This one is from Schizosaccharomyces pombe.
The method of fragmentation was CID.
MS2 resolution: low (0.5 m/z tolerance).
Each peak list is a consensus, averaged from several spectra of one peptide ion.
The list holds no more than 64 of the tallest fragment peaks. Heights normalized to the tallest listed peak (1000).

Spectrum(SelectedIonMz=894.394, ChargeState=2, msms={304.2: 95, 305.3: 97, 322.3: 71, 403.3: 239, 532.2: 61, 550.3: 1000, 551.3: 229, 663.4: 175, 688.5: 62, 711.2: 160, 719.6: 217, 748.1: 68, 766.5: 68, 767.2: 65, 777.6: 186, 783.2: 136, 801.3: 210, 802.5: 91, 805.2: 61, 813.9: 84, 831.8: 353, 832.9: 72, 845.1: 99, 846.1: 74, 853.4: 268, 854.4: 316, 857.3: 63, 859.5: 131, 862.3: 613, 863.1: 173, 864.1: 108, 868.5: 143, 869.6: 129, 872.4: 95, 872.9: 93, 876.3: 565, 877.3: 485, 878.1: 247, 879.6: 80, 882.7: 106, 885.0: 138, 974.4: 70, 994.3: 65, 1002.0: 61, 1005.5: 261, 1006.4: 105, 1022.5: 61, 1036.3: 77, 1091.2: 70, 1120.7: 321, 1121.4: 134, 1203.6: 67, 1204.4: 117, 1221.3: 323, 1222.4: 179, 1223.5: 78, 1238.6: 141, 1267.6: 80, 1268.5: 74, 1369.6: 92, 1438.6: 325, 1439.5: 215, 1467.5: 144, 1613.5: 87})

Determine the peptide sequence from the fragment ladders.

Charge 2+ and m/z 894.394 put the neutral mass of the precursor at 1786.773 Da.

Take water plus a proton (19.018) as the start and read the y series from the C-terminus:
y2 304.2: +285.2 = a gap that fits E + R, or V + W (order open)
y3 403.3: +99.1 = V
y4 550.3: +147.0 = F
y5 663.4: +113.1 = L/I
y6 777.6: +114.2 = N
y8 1005.5: +227.9 = a gap that fits D + L/I, or E + V, or M + P, or N + N (order open)
y9 1120.7: +115.2 = D
y10 1267.6: +146.9 = a gap consistent with F, or M(+15.99)
y12 1438.6: +171.0 = a gap that fits G + N (order open)
From the last y ion to the intact peptide (MH+): 349.2 = a gap that fits W + Y (order open)

b ladder from the N-terminus, baseline proton = 1.007:
b(n) 783.2: +782.2 = a stretch that the mass alone does not identify
b(n) 1238.6: +455.4 = a stretch that the mass alone does not identify
b(n) 1613.5: +374.9 = a stretch that the mass alone does not identify
The gap from the last b ion to the whole peptide (MH+, less water) is 156.3, which corresponds to R

b 1613.5 plus y 304.2 differs from the neutral mass plus two protons by 128.9 = E

Sequence with mass gaps: [gap 349.2][gap 171.0][gap 146.9]D[gap 227.9]NLFVER. Mass does not tell L from I, so L stands for either.

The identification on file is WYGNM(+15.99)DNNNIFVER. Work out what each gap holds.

Gap 349.2 -> WY (349.143)
Gap 171.0 -> GN (171.064)
Gap 146.9 -> M(+15.99) (147.035)
Gap 227.9 -> NN (228.086)
The whole peptide comes to 1786.773 Da, against 1786.773 measured.

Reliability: almost certain
Annotated peaks:
* 304.2 = y2+
* 322.3 = a2+
* 403.3 = y3+
* 532.2 = y4-H2O+
* 550.3 = y4+
* 551.3 = y4+ isotope
* 663.4 = y5+
* 766.5 = b6-NH3+
* 777.6 = y6+
* 783.2 = b6+
* 801.3 = y13++
* 994.3 = b8-NH3+
* 1005.5 = y8+
* 1006.4 = y8+ isotope
* 1120.7 = y9+
* 1238.6 = b10+
* 1267.6 = y10+
* 1268.5 = y10+ isotope
* 1438.6 = y12+
* 1439.5 = y12+ isotope
* 1467.5 = b12-NH3+
* 1613.5 = b13+